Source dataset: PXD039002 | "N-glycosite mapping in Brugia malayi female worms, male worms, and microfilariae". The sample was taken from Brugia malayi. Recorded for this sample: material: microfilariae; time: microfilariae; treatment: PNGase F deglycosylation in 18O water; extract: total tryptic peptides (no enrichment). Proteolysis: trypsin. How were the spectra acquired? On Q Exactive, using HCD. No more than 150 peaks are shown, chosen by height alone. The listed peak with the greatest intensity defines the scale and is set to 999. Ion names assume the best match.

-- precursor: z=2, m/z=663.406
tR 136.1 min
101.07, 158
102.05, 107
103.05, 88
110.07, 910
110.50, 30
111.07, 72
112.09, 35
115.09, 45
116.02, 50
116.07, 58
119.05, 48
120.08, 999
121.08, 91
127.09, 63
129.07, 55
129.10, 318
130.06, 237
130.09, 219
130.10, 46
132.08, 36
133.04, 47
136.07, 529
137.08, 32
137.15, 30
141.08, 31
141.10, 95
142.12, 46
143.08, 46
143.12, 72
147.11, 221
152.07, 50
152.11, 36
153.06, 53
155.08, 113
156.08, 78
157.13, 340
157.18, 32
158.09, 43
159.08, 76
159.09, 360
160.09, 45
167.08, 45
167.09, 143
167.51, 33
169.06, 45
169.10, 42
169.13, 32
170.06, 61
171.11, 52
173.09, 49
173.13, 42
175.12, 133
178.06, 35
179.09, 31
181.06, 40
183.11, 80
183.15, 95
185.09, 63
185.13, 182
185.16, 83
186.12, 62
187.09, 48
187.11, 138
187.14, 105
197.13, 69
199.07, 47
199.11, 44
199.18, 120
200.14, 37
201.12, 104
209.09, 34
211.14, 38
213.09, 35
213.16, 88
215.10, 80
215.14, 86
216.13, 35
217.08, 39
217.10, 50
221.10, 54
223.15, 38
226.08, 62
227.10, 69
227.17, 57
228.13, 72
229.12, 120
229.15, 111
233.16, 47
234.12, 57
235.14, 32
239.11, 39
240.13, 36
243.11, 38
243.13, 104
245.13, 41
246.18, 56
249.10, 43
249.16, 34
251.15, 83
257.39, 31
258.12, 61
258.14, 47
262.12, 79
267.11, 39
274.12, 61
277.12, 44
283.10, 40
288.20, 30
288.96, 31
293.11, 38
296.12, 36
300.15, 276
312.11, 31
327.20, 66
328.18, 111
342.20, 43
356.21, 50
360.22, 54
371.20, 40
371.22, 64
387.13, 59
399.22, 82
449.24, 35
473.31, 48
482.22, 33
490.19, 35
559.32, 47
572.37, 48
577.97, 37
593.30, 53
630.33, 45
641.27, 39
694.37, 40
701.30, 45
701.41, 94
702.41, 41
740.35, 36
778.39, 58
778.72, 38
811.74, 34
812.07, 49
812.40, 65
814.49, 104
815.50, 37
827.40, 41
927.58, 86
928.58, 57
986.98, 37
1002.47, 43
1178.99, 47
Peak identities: y(1)+ +K = 147.11, y(2)+ +V = 246.18, y(3)+ +N = 360.22, y(4)+ +L = 473.31, y(5)+ +V = 572.37, y(6)+ +E = 701.41, y(7)+ +I = 814.49, y(8)+ +L = 927.58, b(2)+ +AL = 185.13, b(3)+ +D = 300.15, b(4)+ +V = 399.22, y(1)-H2O+ = 129.10, y(1)-NH3+ = 130.09, y(2)-NH3+ = 229.15, a(2)+ = 157.13, a(4)+ = 371.22, immonium E = 102.05, y(1)-H2O+ iso1 = 130.10, y(6)+ iso1 = 702.41, y(7)+ iso1 = 815.50, y(8)+ iso1 = 928.58
Plausible peptides: {"ALDVLIEVLNVK": "99%"}
Modifications: none
Calculated monoisotopic mass: 1324.7966 Da
Explained intensity: 21%